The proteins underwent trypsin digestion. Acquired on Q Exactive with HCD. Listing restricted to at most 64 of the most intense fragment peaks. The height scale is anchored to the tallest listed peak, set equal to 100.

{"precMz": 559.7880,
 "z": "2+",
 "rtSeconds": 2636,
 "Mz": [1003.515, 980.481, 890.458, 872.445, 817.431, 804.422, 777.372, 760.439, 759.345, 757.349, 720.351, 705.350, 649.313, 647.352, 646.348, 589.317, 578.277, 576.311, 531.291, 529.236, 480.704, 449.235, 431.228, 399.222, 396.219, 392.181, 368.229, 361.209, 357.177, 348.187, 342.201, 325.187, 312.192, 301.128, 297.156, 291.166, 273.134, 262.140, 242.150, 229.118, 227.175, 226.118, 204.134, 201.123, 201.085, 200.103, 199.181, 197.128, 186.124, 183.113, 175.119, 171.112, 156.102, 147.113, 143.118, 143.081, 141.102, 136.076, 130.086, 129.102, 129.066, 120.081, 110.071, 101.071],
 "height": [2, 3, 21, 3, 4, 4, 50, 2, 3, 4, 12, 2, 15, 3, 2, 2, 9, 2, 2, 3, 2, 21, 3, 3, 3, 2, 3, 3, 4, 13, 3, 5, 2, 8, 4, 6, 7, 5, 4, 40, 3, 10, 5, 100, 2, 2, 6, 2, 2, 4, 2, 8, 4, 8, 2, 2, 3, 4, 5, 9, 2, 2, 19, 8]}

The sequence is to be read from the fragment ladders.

In neutral form, the 2+ precursor at m/z 559.7880 has a mass of 1117.561 Da.

Here is the y series, read from the C-terminus and starting from water plus a proton (19.018):
y1 147.113: +128.095 = K
y2 204.134: +57.021 = G
y3 291.166: +87.032 = S
y4 348.187: +57.021 = G
y5 449.235: +101.048 = T
y6 578.277: +129.042 = E
y7 649.313: +71.036 = A
y8 720.351: +71.038 = A
y9 777.372: +57.021 = G
y10 890.458: +113.086 = L/I
From the final y ion to the full peptide (MH+): 228.11 = maybe D + L/I, or E + V, or M + P; order not shown

Here is the b series, read from the N-terminus and starting from a proton (1.007):
b2 229.118: +228.111 = maybe D + L/I, or E + V, or M + P; order not shown
b3 342.201: +113.083 = L/I
b4 399.222: +57.021 = G

Together the steps give <228.111>LGAAETGSGK, with each open stretch written as its mass. Read L as L or I.

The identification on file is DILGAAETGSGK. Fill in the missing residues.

228.111: DI, 228.111 by calculation
Peptide mass: 1117.562 Da (calculated).

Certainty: 99%
Peak annotations: 101.07 (int(GA-CO)), 129.07 (int(GA)), 129.10 (y1-H2O), 130.09 (y1-NH3), 143.08 (int(AA)), 143.12 (int(LG-CO)), 147.11 (y1), 171.11 (int(LG)), 186.12 (y2-H2O), 199.18 (int(IL-CO)), 200.10 (int(GAA)), 201.09 (int(AE)), 201.12 (a2), 204.13 (y2), 227.18 (int(IL)), 229.12 (b2), 242.15 (int(LGA)), 291.17 (y3), 342.20 (b3), 348.19 (y4), 399.22 (b4), 431.23 (y5-H2O), 449.24 (y5), 578.28 (y6), 649.31 (y7), 720.35 (y8), 777.37 (y9), 872.45 (y10-H2O), 890.46 (y10)